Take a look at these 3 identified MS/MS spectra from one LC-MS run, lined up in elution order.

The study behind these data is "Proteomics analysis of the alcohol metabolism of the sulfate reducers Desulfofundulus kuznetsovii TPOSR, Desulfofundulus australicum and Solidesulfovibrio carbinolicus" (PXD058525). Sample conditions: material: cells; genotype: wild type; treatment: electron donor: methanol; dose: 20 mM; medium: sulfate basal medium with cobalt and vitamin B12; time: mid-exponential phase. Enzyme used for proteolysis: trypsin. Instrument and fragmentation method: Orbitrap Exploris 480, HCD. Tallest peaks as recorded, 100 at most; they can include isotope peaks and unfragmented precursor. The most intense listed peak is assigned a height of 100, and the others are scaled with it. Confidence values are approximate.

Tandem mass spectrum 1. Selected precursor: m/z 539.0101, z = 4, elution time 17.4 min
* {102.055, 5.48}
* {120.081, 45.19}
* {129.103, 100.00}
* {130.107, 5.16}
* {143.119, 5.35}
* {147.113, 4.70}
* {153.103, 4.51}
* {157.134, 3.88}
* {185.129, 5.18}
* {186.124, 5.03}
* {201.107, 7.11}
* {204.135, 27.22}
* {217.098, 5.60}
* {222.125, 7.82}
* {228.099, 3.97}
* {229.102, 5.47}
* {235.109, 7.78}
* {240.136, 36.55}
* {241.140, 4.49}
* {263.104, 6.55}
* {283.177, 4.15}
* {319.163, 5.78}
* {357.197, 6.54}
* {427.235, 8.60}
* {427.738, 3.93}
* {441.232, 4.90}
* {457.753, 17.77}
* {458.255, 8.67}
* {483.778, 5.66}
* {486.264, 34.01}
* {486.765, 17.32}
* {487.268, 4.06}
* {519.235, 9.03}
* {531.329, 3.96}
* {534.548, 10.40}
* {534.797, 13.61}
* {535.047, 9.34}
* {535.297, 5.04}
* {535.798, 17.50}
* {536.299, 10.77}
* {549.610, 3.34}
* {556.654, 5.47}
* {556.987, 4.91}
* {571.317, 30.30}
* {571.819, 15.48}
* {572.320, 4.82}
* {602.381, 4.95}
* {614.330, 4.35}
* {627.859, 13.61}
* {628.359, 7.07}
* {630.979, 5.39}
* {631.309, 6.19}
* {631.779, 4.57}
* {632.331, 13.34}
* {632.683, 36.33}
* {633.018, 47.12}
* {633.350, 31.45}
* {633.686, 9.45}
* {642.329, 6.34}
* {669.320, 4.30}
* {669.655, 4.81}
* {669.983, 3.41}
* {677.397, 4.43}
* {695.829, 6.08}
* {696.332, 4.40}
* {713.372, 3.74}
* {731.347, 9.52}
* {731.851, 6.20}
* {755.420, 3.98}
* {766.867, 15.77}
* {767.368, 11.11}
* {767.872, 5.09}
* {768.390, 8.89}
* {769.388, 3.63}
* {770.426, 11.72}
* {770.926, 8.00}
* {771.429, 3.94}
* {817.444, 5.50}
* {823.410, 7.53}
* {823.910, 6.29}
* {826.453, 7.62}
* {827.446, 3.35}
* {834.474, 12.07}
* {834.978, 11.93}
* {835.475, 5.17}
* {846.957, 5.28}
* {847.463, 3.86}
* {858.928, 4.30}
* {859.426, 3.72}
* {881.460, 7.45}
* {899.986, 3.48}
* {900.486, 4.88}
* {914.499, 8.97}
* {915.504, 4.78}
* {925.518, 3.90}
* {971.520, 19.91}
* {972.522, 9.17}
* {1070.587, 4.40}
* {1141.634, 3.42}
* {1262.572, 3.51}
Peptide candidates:
  FDSSALAAKDGDDEEAEKVR - 99%
Peak identities:
102.06,immonium E
120.08,immonium F
235.11,a2
263.10,b2
357.20,y6-H2O++
531.33,y4
630.98,y18+++
631.31,y18+++ isotope
631.78,y11++
669.32,y19+++
669.66,y19+++ isotope
695.83,y12++
696.33,y12++ isotope
731.35,y13++
731.85,y13++ isotope
766.87,y14++
767.37,y14++ isotope
767.87,y14++ 2nd isotope
823.41,y15++
823.91,y15++ isotope
858.93,y16++
859.43,y16++ isotope
1262.57,y11
Further peaks fit a co-eluting peptide: EKPMKGEVIAVGPGKLAEDGK (4+), giving y1 147.11, y2 204.14, y3 319.16, y6 632.33, y8 817.44, y9 914.50, y10 971.52, y11 1070.59, y12 1141.63

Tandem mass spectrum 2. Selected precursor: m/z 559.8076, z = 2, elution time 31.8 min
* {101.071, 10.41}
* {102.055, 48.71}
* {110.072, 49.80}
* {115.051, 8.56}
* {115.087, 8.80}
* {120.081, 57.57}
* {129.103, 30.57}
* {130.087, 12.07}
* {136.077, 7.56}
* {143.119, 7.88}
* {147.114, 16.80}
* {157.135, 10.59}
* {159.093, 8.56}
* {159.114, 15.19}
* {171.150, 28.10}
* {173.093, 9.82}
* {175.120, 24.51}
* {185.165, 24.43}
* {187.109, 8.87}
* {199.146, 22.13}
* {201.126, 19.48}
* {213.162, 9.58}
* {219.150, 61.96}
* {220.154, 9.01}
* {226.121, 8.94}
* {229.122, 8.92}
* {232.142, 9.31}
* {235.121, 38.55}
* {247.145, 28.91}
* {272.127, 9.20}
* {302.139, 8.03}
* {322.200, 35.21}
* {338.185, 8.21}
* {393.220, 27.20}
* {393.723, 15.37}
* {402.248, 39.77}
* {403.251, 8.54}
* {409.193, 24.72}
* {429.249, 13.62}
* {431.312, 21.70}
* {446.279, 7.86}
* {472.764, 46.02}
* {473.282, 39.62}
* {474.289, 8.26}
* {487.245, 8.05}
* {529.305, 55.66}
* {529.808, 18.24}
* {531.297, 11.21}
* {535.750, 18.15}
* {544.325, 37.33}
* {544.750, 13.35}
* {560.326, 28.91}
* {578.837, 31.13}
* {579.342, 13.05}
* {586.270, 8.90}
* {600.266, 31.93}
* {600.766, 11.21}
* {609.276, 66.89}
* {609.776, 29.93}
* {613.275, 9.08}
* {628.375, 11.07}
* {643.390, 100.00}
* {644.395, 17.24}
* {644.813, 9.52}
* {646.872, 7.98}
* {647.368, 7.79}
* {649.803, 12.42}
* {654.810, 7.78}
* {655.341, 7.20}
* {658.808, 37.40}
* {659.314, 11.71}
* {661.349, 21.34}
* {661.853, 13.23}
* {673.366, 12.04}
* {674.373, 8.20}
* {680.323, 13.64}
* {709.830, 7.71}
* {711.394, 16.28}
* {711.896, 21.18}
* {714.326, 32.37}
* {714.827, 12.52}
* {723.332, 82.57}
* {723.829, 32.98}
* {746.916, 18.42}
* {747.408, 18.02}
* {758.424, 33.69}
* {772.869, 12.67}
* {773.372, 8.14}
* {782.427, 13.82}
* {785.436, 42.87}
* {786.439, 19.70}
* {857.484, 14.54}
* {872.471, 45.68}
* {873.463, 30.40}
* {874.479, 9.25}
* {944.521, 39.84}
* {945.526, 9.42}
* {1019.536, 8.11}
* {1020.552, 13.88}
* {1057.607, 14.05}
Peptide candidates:
  VFSPQNWIK - 95%
Peak identities:
101.07,immonium Q
120.08,immonium F
129.10,y1-H2O
130.09,y1-NH3
147.11,y1
159.09,immonium W
219.15,a2
220.15,a2 isotope
247.15,b2
393.22,y6++
393.72,y6++ isotope
429.25,y3-NH3
446.28,y3
785.44,y6
786.44,y6 isotope
872.47,y7
1019.54,y8
Further peaks fit a co-eluting peptide: HPSQMVHVGDEVEVVVLSVDPDKKR (5+), giving y1 175.12, b2 235.12, y3 431.31, y5 643.39, b6 680.32, y6 758.42, y7 857.48, y8 944.52, y9 1057.61

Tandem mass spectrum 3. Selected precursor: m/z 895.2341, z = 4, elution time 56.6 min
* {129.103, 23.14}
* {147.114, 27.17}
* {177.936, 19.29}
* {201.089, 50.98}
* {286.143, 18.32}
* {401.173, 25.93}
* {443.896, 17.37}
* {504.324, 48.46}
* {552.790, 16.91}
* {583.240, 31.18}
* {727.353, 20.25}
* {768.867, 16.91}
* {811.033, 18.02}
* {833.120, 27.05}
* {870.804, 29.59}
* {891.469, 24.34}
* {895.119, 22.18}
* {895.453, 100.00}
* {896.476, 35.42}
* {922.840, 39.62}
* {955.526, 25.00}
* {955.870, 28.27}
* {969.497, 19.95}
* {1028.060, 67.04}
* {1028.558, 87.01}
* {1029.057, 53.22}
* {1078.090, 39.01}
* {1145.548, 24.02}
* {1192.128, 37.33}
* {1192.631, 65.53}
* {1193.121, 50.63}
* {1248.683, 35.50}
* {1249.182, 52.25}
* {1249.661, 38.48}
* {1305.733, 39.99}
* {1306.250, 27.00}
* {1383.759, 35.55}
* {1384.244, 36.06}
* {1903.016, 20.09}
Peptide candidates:
  EALGDDLVGVILNDVPEHFREEAETLIVPFLK - 90%
Peak identities:
129.10,y1-H2O
147.11,y1
201.09,b2
286.14,internal LGD
401.17,internal LGDD
504.32,y4
583.24,b6-H2O
955.53,y25+++
969.50,b10
1028.06,y17++
1028.56,y17++ isotope
1029.06,y17++ 2nd isotope
1192.13,y20++
1192.63,y20++ isotope
1248.68,y21++
1249.18,y21++ isotope